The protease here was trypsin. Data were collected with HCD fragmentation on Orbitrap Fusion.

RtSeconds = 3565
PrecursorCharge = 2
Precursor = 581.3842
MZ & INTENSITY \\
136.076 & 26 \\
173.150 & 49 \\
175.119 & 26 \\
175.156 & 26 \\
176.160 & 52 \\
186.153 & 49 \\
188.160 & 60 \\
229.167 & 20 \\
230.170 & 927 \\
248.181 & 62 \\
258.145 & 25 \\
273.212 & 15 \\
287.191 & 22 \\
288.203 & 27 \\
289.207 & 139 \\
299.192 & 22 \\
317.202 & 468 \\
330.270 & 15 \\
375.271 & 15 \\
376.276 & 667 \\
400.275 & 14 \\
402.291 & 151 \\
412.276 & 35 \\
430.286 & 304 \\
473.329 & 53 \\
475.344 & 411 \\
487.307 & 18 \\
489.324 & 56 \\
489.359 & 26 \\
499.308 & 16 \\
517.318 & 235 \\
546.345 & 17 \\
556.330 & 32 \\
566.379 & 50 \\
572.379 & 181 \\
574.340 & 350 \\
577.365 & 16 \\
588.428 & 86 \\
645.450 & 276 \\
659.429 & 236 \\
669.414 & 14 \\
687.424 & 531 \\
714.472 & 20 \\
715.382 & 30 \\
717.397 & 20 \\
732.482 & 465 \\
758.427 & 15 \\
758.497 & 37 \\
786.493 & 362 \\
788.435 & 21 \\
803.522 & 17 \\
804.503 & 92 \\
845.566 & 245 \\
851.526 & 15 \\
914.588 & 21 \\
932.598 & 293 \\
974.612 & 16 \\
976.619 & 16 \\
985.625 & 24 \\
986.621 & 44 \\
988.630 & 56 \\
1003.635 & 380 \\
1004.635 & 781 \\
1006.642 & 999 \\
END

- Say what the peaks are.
  376.276 is y1; 475.344 is y2; 588.428 is y3; 645.450 is y4; 732.482 is y5; 845.566 is y6; 317.202 is b1; 430.286 is b2; 517.318 is b3; 574.340 is b4; 687.424 is b5; 786.493 is b6; 714.472 is y5-18; 412.276 is b2-18; 499.308 is b3-18; 556.330 is b4-18; 669.414 is b5-18; 289.207 is a1; 402.291 is a2; 489.324 is a3; 546.345 is a4; 659.429 is a5; 758.497 is a6; 572.379 is precursor-18(2+); 258.145 is internal LSG; 230.170 is tag ion

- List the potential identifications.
  [+229.1629]-SLSGIVK[+229.1629]
Reliability: 99%